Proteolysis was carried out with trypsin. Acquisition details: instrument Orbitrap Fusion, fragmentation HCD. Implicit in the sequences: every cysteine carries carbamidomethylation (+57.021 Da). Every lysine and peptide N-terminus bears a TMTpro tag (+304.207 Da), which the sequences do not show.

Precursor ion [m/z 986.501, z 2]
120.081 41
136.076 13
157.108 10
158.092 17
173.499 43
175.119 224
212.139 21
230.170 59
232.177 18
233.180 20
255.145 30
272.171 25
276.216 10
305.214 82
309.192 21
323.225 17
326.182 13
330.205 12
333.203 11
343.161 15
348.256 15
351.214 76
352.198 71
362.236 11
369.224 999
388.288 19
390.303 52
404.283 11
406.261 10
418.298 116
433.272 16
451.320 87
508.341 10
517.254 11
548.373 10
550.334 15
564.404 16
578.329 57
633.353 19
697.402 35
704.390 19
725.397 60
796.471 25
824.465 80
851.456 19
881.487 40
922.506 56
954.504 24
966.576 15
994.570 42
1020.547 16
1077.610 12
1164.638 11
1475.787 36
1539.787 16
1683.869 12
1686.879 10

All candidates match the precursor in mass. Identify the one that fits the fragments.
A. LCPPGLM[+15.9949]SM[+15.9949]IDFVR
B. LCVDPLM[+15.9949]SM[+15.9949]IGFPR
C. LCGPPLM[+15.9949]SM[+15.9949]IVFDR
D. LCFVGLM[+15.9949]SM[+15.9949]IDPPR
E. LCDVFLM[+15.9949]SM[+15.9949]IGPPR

LCFVGLM[+15.9949]SM[+15.9949]IDPPR, listed as D. Series b and y, matched ions: 3 for A, 4 for B, 3 for C, 9 for D and 6 for E.

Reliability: very high, 99%
Annotation: 120.081 imm(F), 157.108 y1-H2O, 158.092 y1-NH3, 175.119 y1, 255.145 y2-NH3, 272.171 y2, 305.214 whole tag, 351.214 y3-H2O, 352.198 y3-NH3, 369.224 y3, 390.303 a1, 418.298 b1, 550.334 a2, 578.329 b2, 697.402 a3, 725.397 b3, 796.471 a4, 824.465 b4, 881.487 b5, 954.504 parent-CH4SO^2+, 966.576 a6, 994.570 b6, 1077.610 b7-CH4SO, 1164.638 b8-CH4SO, 1539.787 b11-CH4SO